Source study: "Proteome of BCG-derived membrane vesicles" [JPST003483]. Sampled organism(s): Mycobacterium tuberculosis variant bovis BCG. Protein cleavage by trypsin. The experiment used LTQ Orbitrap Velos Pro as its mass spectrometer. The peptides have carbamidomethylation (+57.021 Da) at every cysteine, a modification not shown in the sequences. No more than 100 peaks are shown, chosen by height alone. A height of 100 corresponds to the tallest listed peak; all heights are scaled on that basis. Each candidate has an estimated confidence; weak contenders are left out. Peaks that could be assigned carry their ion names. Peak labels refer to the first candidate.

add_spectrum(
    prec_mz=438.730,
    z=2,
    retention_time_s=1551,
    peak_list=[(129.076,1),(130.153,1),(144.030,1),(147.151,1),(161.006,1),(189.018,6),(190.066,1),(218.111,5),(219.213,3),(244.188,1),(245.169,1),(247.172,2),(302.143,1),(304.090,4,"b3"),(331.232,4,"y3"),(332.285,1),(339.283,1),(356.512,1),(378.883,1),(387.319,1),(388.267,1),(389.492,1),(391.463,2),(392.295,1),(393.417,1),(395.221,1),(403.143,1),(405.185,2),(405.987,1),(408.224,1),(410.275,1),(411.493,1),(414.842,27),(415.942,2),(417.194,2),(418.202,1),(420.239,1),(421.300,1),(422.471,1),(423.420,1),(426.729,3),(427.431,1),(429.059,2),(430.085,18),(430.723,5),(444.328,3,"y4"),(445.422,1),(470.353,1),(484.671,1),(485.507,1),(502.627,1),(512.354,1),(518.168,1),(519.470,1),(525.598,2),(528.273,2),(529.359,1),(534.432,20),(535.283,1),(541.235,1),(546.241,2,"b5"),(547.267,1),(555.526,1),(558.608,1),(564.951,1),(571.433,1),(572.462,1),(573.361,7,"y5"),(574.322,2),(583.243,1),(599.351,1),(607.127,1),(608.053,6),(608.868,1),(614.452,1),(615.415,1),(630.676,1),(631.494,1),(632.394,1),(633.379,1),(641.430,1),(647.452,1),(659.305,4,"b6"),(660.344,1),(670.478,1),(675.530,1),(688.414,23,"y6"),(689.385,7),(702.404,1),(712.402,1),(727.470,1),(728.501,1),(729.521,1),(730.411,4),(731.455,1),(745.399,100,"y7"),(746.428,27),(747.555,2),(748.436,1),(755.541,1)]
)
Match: MGDELLAK
Match probability: 99%
Mods: none | Calculated monoisotopic mass: 875.4423 Da | Share of listed intensity explained: 43% | Precursor neutral mass: 875.445 Da | Residues whose order the peaks leave open: A7-K8